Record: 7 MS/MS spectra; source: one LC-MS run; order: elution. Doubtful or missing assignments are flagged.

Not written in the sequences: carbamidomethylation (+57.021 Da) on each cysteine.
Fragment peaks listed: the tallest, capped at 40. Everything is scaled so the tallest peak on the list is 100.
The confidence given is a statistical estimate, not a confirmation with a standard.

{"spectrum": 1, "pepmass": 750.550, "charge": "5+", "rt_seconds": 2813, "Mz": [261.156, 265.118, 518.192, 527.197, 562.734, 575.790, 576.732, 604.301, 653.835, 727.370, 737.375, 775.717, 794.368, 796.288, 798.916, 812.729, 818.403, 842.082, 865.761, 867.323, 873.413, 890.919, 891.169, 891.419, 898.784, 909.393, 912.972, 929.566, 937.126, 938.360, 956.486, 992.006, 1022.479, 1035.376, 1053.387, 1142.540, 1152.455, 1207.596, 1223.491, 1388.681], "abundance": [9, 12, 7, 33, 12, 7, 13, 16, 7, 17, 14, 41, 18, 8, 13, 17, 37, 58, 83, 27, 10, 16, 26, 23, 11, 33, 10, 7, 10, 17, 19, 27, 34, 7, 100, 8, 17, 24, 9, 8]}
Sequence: GEAGEHGDGGADVAAQN(+0.98)GDRVTLDFVGKIDGEEFAGGK picked at isotope +2
Probability correct: 85%
What each peak is:
1053.387,b12
865.761,y25+++
842.082,y24+++
775.717,y22+++
818.403,y23+++
1022.479,y10
527.197,b12++
909.393,y9
867.323,b10
1207.596,y12
794.368,y8
938.360,b11
1152.455,b13
727.370,y14++
604.301,y12++
737.375,y21+++
576.732,b13++
898.784,y26+++
937.126,y27+++
261.156,y3
1223.491,b14
575.790,y11++
518.192,b12-H2O++
1035.376,b12-H2O
653.835,y13++

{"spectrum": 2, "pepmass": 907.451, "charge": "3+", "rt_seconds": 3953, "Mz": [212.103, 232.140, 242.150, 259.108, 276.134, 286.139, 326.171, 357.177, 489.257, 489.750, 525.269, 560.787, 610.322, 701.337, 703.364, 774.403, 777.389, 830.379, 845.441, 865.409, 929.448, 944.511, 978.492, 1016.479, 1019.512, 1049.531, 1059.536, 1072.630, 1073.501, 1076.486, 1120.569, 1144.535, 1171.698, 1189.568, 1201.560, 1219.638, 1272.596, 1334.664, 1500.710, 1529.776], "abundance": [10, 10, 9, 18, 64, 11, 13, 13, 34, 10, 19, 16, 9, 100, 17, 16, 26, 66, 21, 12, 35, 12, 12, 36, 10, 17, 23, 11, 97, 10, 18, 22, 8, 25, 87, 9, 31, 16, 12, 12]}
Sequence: FQPVETYLAAVDLAGAGSVEPDWQR picked at isotope +1
Probability correct: 99%
What each peak is:
701.337,y5
1073.501,y9
1201.560,y11
830.379,y6
276.134,b2
1016.479,y8
929.448,y7
489.257,y3
1272.596,y12
1144.535,y10
1120.569,b10
259.108,b2-NH3
1049.531,b9
703.364,internal PVETYL
1334.664,b12
357.177,internal AAVD
326.171,internal PVE
1500.710,y14
865.409,b7
978.492,b8
286.139,internal AVD
1219.638,b11
242.150,internal AAV

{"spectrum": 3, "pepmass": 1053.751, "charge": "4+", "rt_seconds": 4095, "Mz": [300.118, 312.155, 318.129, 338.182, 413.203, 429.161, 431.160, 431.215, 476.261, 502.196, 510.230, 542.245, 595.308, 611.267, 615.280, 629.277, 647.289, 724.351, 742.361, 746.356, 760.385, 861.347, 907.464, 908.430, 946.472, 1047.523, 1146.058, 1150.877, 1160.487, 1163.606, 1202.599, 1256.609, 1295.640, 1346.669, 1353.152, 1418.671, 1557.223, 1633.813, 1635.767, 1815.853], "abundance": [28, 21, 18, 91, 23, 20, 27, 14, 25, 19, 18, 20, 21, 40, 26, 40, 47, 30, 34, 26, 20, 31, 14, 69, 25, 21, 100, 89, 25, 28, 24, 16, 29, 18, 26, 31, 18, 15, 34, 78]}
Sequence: LSETESIPSMDALMDWLPQHIPQEDADLTSIVHGDYR picked at isotope +2
Probability correct: 90%
What each peak is:
1146.058,y20++
338.182,y2
1150.877,y30+++
1815.853,y16
908.430,y16++
647.289,b6
629.277,b6-H2O
742.361,b7-H2O
1418.671,y24++
1295.640,y22++
300.118,internal SET-H2O
431.160,internal PSMD
746.356,y6
1353.152,y23++
615.280,internal PSMDAL
946.472,y8
476.261,internal LPQH
1202.599,y21++
413.203,b4-H2O
312.155,b3-H2O
1047.523,y9
542.245,b5-H2O
502.196,internal PSMDA
1346.669,y12
510.230,y4
318.129,internal SET
431.215,b4

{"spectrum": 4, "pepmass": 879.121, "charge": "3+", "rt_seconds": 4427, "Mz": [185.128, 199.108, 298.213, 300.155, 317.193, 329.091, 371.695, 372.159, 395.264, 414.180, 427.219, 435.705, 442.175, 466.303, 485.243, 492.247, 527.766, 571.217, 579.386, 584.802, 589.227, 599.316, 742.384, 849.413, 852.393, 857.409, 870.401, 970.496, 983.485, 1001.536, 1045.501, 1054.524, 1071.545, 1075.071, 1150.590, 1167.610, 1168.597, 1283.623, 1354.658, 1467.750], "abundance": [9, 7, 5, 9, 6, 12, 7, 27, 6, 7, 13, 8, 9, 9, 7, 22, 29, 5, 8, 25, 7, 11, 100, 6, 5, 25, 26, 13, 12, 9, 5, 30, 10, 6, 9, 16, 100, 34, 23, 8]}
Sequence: ECGLEPLALALLADPTLDPQAEAAR picked at isotope +1
Probability correct: 99%
What each peak is:
1168.597,y11
742.384,y7
1283.623,y12
1054.524,b10
527.766,y10-NH3++
870.401,b8
857.409,y8
584.802,y11++
1354.658,y13
1167.610,b11
427.219,internal DPTL
970.496,y9
983.485,b9
329.091,b3-H2O
1071.545,y10
1150.590,y11-H2O
300.155,internal GLE
466.303,internal PLALA
185.128,internal LA
442.175,b4-H2O
579.386,internal PLALAL
1467.750,y14
589.227,b5
371.695,y7++
199.108,internal PT
395.264,internal PLAL
317.193,y3
571.217,b5-H2O
298.213,internal LAL
852.393,b8-H2O

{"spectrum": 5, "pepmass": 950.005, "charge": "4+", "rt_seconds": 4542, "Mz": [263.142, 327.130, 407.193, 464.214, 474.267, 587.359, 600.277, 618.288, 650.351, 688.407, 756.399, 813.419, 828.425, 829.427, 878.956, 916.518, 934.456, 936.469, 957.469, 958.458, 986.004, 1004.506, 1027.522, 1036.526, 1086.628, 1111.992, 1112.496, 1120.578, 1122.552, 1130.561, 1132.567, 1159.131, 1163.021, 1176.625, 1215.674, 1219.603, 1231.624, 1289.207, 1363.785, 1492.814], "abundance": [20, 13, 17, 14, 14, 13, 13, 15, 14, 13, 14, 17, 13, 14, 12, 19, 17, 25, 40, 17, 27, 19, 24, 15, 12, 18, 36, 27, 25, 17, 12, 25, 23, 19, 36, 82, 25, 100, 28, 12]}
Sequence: LLENLGALSHTLSAAQLAELDRIFPPPDGPGPLEML picked at isotope +1
Probability correct: 60%
What each peak is:
1289.207,b24++
1219.603,y12
1215.674,b23++
1122.552,y11
1159.131,b22++
263.142,y2
813.419,y8
407.193,internal PPPD
756.399,y7
464.214,internal PPPDG
327.130,internal DGPG

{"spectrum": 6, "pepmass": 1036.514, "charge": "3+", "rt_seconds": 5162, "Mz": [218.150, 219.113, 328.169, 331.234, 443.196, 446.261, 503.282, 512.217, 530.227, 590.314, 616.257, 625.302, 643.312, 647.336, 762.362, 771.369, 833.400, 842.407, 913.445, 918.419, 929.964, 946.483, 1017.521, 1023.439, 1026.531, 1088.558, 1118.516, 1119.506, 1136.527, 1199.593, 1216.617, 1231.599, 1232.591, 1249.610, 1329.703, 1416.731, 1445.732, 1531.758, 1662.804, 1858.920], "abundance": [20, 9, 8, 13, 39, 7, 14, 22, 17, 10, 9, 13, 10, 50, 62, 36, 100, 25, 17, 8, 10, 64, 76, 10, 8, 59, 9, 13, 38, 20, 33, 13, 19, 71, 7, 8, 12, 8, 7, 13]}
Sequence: FAIEN(+0.98)FADNLLPVMDSLQAALADGSGDIAK
Probability correct: 50%
Alternative assignments: FAIENFADN(+0.98)LLPVMDSLQAALADGSGDIAK 40%
The peaks do not settle the modification site.
What each peak is (best match):
833.400,y9
1017.521,y11
1249.610,b11
946.483,y10
762.362,y8
1088.558,y12
647.336,y7
443.196,internal PVMD
1136.527,b10
1216.617,y13
1199.593,y13-NH3
218.150,y2
1232.591,b11-NH3
530.227,internal PVMDS
503.282,y5
1231.599,b11-H2O
1119.506,b10-NH3
1858.920,y19
331.234,y3
1445.732,b13
929.964,y19++
1023.439,b9
590.314,y6
643.312,internal PVMDSL
219.113,b2
1118.516,b10-H2O
1531.758,y16
328.169,internal PVM
1416.731,y15
1662.804,y17
446.261,y4
1329.703,y14

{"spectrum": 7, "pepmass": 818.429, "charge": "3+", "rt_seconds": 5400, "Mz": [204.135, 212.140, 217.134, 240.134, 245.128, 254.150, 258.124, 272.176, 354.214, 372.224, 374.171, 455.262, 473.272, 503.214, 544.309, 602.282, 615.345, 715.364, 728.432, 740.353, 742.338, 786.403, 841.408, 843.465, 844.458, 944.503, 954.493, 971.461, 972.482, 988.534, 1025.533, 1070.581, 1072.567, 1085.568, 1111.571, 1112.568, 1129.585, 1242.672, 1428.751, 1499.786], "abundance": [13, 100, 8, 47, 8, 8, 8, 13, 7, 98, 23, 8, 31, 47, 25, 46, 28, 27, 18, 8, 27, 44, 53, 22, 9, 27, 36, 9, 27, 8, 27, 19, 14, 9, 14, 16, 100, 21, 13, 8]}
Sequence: (+26.02)-NVPFEEVLAWIGQTDLAATPAGK
Probability correct: 85%
What each peak is:
212.140,a2
1129.585,y12
372.224,y4
841.408,b7
240.134,b2
503.214,internal PFEE
602.282,internal PFEEV
954.493,b8
473.272,y5
615.345,y7
1025.533,b9
944.503,y10
715.364,internal PFEEVL
742.338,b6
544.309,y6
374.171,internal PFE
843.465,y9
1242.672,y13
728.432,y8
1112.568,y12-NH3
1072.567,y11
1111.571,y12-H2O
1428.751,y14
204.135,y2
1499.786,y15
245.128,internal PF
217.134,internal PF-CO
455.262,y5-H2O
258.124,internal AW
354.214,y4-H2O

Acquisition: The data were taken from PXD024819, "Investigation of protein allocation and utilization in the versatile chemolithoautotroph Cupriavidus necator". Taxonomy: Cupriavidus necator H16. The study asks how the chemolithoautotroph Cupriavidus necator H16 allocates its proteome across growth conditions. Cells were grown in chemostats limited by fructose, formate, succinate or ammonium, with the dilution (growth) rate raised stepwise from 0.05 to 0.25 per hour. Steady-state proteomes were quantified label-free and used to constrain a resource balance analysis model. Experimental condition: strain: H16 (DSM 428); genome: GCA_000009285.2; material: whole cells; setting: chemostat steady state; medium: minimal medium, ammonium limitation (fructose carbon source); dilution rate: 0.20 per hour. The digestion used trypsin. Instrument used: Q Exactive HF. Fragmentation used: HCD.